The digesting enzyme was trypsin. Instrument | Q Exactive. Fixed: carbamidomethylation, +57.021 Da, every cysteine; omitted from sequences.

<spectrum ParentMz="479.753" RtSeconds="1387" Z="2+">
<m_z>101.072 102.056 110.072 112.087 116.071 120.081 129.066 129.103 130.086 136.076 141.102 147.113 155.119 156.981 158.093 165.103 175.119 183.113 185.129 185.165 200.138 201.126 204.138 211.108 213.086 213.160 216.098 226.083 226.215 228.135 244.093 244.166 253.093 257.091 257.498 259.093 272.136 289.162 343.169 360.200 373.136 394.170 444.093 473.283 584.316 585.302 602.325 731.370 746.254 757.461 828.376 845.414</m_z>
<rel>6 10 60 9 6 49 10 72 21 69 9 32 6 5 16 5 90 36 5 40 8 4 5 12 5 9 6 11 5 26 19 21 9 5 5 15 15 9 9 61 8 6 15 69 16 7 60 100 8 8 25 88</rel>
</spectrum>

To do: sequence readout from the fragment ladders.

The neutral mass of the precursor (m/z 479.753, 2+) is 957.491 Da.

y series, read from the C-terminus, beginning at water plus a proton (19.018):
y1 175.119: +156.101 = R
y2 289.162: +114.043 = N
y3 360.200: +71.038 = A
y4 473.283: +113.083 = L/I
y5 602.325: +129.042 = E
y6 731.370: +129.045 = E
y7 845.414: +114.044 = N
From the final y ion to the full peptide (MH+): 113.08 = L/I

The match is the peptide INEEIANR. Its calculated mass is 957.488 Da. The steps do not tell L from I, so the letters chosen there are not shown by the ladders.

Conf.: 99%
Assignments: 731.370 is y6, 175.119 is y1, 845.414 is y7, 473.283 is y4, 360.200 is y3, 602.325 is y5, 228.135 is b2, 244.093 is int(NE), 584.316 is y5-H2O, 158.093 is y1-NH3, 259.093 is int(EE), 272.136 is y2-NH3, 211.108 is b2-NH3, 226.083 is int(NE-H2O), 102.056 is imm E, 343.169 is y3-NH3, 112.087 is imm R-NH3, 289.162 is y2, 373.136 is int(NEE), 200.138 is a2, 585.302 is y5-NH3, 216.098 is int(NE-CO), 185.129 is int(IA)